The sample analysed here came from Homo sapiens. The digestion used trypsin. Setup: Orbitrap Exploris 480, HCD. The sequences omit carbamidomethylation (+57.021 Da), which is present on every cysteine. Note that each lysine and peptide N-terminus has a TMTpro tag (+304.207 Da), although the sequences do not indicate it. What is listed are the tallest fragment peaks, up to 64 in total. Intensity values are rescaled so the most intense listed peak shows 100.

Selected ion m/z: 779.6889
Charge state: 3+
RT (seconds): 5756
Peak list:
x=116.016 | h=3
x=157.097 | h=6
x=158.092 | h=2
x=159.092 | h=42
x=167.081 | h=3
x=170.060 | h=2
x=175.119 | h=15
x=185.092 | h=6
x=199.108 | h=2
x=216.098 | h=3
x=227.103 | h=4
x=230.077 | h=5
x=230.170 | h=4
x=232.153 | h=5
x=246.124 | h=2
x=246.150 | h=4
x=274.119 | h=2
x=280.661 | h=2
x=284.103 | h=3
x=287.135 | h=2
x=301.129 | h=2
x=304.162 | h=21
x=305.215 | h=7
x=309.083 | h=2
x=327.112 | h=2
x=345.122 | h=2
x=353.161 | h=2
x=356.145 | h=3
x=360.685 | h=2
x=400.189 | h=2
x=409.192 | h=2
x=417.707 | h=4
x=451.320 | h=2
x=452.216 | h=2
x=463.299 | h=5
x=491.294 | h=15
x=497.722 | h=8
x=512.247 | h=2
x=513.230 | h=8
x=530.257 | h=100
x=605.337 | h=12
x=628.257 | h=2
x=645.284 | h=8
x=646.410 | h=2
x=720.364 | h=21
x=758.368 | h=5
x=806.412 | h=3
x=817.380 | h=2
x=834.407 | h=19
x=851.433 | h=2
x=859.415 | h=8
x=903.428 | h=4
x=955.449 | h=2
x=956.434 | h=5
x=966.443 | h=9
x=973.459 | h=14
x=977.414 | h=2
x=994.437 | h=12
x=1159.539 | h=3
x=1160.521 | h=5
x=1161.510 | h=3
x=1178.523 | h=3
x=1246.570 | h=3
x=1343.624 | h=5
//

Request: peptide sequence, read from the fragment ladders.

Precursor (3+) at m/z 779.6889: neutral mass 2336.045 Da.

y series, C-terminal residue first, counted from water plus a proton (19.018):
y1 175.119: +156.101 = R
y2 304.162: +129.043 = E
y4 530.257: +226.095 = a gap that could be E + P
y5 645.284: +115.027 = D
y6 758.368: +113.084 = L/I
y7 859.415: +101.047 = T
y8 973.459: +114.044 = N
y9 1159.539: +186.080 = W
y10 1246.570: +87.031 = S
y11 1343.624: +97.054 = P
Intact peptide (MH+) less the final y ion: 993.43 = an open gap

b ladder, starting at 1.007 for a proton, read from the N-terminus:
b1 491.294: +490.287 = W with the terminal +304.21
b2 605.337: +114.043 = N
b3 720.364: +115.027 = D
b4 834.407: +114.043 = N
b5 994.437: +160.030 = C(+57.02)
b7 1178.523: +184.086 = a gap that could be P + S

What the steps support is WNDNCPSWNTLD[226.095 Da]ER; they leave the rest open. Mass does not tell L from I, so L stands for either.

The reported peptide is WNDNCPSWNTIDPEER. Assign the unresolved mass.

Gap 226.095 -> PE (226.095)
The peptide's calculated mass is 2336.045 Da.

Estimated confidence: 0.99
Marked peaks: 175.12 -> y(1), 304.16 -> y(2), 530.26 -> y(4), 645.28 -> y(5), 758.37 -> y(6), 859.42 -> y(7), 973.46 -> y(8), 1159.54 -> y(9), 1246.57 -> y(10), 1343.62 -> y(11), 491.29 -> b(1), 605.34 -> b(2), 720.36 -> b(3), 834.41 -> b(4), 994.44 -> b(5), 1178.52 -> b(7), 158.09 -> y(1)-17, 287.14 -> y(2)-17, 512.25 -> y(4)-18, 513.23 -> y(4)-17, 628.26 -> y(5)-17, 955.45 -> y(8)-18, 956.43 -> y(8)-17, 817.38 -> b(4)-17, 977.41 -> b(5)-17, 1160.52 -> b(7)-18, 463.30 -> a(1), 806.41 -> a(4), 966.44 -> a(5), 157.10 -> int. PS-28, 167.08 -> int. PS-18, 185.09 -> int. PS, 199.11 -> int. PE-28, 216.10 -> int. NT, 227.10 -> int. PE, 230.08 -> int. ND, 246.12 -> int. SW-28, 274.12 -> int. SW, 301.13 -> int. WN, 327.11 -> int. CPS-18, 345.12 -> int. CPS, 356.15 -> int. PEE, 159.09 -> imm W, 305.22 -> tag ion